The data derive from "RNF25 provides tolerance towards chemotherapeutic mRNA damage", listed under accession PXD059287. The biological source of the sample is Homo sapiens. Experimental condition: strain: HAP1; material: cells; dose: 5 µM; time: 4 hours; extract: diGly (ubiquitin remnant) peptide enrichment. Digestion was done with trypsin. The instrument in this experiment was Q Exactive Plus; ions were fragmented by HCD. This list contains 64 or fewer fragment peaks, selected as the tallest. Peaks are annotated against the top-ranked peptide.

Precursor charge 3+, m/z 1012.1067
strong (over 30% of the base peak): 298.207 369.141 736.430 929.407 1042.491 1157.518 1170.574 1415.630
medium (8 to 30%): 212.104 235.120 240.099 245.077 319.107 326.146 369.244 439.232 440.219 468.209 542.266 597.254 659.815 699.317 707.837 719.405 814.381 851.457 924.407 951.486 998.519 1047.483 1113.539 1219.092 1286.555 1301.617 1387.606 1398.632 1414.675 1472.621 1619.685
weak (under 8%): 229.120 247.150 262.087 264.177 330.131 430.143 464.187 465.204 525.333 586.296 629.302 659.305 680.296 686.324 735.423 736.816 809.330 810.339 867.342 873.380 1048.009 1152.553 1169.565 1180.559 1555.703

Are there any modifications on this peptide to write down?
The answer is yes: a heavy SILAC label on R2, oxidation on M14 and a SILAC label on K26.

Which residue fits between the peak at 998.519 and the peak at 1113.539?
Gap: 115.020 | Match: aspartate (D) | Residue mass: 115.027

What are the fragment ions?
298.207  y2 +FK[+4.0251]
525.333  y4 +NI
736.430  y6 +PN
851.457  y7 +D
998.519  y8 +F
1113.539  y9 +D
1170.574  y10 +G
1301.617  y11 +M
264.177  b2 +TR[+6.0201]
542.266  b4 +YD
629.302  b5 +S
686.324  b6 +G
814.381  b7 +Q
929.407  b8 +D
465.204  b8²⁺
1042.491  b9 +L
1157.518  b10 +D
1286.555  b11 +E
1415.630  b12 +E
1472.621  b13 +G
736.816  b13²⁺
1619.685  b14 +M[+15.9949]
810.339  b14²⁺
867.342  b15²⁺ +N
719.405  y6-NH3
1152.553  y10-H2O
1398.632  y12-NH3
699.317  y12-H2O²⁺
247.150  b2-NH3
1387.606  a12
212.104  internal PN
229.120  internal DL
245.077  internal DE
262.087  internal M[+15.9949]N
319.107  internal GM[+15.9949]N
326.146  internal PNN
439.232  internal PNNI
586.296  internal PNNIF

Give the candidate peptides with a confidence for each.
#1 TR[+6.0201]YDSGQDLDEEGM[+15.9949]NMGDFDPNNIFK[+4.0251]	0.99

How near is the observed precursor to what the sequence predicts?
We calculate m/z 1012.1073, so the error is -0.6 ppm.